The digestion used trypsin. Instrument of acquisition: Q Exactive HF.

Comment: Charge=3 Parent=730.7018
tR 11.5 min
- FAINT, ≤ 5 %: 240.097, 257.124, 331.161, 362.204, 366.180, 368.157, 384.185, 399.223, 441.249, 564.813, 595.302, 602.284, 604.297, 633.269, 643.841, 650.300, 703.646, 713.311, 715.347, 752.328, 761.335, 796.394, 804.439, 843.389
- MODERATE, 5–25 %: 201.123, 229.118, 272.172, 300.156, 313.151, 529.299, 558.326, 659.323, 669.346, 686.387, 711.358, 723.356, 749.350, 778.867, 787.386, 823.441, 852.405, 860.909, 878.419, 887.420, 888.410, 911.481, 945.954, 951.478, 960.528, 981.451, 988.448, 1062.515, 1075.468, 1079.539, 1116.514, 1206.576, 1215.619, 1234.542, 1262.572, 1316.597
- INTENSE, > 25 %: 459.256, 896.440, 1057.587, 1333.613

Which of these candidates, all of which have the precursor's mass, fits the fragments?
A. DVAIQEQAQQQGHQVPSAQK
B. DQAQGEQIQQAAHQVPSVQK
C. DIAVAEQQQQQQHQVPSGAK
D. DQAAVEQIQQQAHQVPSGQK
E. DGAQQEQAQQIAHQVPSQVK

Candidate C, DIAVAEQQQQQQHQVPSGAK. Per candidate, the matched b and y ions number 3 for A, 1 for B, 11 for C, 1 for D and 1 for E.

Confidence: 99%
Peak identities:
a2 201.123
b2 229.118
internal QQ 257.124
b3 300.156
internal PSGA 313.151
y4 362.204
b4 399.223
y5-H2O 441.249
y5 459.256
y6 558.326
y11-H2O^2 595.302
y7-NH3 669.346
y7 686.387
y13-H2O^2 723.356
y14-H2O^2 787.386
y14^2 796.394
y8 823.441
y15-NH3^2 852.405
y15^2 860.909
y16^2 896.440
y10-NH3 1062.515